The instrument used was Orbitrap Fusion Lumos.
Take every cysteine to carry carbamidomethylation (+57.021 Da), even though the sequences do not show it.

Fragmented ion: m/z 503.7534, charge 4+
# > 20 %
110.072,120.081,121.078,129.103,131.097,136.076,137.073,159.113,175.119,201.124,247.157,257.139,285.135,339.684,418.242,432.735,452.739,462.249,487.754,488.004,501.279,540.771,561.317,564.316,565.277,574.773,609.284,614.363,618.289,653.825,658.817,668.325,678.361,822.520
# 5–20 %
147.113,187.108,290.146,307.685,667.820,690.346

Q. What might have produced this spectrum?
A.
#1 HFGKYGEITDSVIM(+15.99)KDR (near certain, 99%)

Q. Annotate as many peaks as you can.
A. y4-64 (501.279) | Imm-H (110.072) | b11^2 (618.289) | y4 (565.277) | precursor-64^4 (487.754) | y5-64 (614.363) | b11-18^2 (609.284) | Imm-Y (136.076) | y3 (418.242) | b10^2 (574.773) | y5 (678.361) | precursor-64^4 iso1 (488.004) | y1 (175.119) | b2 (285.135) | y5^2 (339.684) | internal SV-28 (159.113) | y9^2 (540.771) | Imm-F (120.081) | b12-18^2 (658.817) | y7^2 (432.735) | b12^2 iso1 (668.325) | a2 (257.139) | b12^2 (667.820) | y5-64^2 (307.685) | y2 (290.146) | internal SV (187.108)

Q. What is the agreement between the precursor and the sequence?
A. The m/z should be 503.7531 in theory, so the error is +0.6 ppm.

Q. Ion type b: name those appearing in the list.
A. b2, b10, b11 and b12.

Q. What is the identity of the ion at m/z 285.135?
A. You are looking at b2 at m/z 285.135, which corresponds to the first 2 residues (HF), charge 1+.